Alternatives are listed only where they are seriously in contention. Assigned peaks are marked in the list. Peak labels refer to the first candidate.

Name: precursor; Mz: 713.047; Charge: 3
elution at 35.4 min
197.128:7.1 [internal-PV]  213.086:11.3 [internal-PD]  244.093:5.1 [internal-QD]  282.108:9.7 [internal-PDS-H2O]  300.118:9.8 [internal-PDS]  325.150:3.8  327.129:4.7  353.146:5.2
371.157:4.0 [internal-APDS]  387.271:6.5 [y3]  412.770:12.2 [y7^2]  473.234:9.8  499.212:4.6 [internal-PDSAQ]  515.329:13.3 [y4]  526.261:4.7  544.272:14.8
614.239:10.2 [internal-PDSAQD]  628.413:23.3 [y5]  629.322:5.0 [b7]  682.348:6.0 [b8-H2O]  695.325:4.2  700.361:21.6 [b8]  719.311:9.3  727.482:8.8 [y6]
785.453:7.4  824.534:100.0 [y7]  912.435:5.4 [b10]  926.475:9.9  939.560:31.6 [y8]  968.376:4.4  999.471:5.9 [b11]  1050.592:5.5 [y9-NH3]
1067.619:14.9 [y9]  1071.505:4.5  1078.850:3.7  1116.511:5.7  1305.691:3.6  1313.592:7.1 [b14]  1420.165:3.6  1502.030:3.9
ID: GVKESGAAPDSAQDPVIQVIR
Estimated probability: 0.99
PTMs: none | Theoretical neutral mass: 2136.1175 Da | Cleavages seen: 11 of 20 | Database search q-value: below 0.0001 | Protein: Uncharacterized protein (CTHT_0040070, G0S8R5) | Location: 442-462 | Species: Chaetomium thermophilum | Neutral mass: 2136.119 Da | Order taken from the database: G1-A7, P9-D10, V19-R21

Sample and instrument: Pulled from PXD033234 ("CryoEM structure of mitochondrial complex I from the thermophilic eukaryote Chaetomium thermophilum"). organism=Thermochaetoides thermophila. Recorded for this sample: material: purified mitochondrial complex I. Digestion protease: trypsin. Recorded with HCD fragmentation (instrument: Orbitrap Fusion Lumos).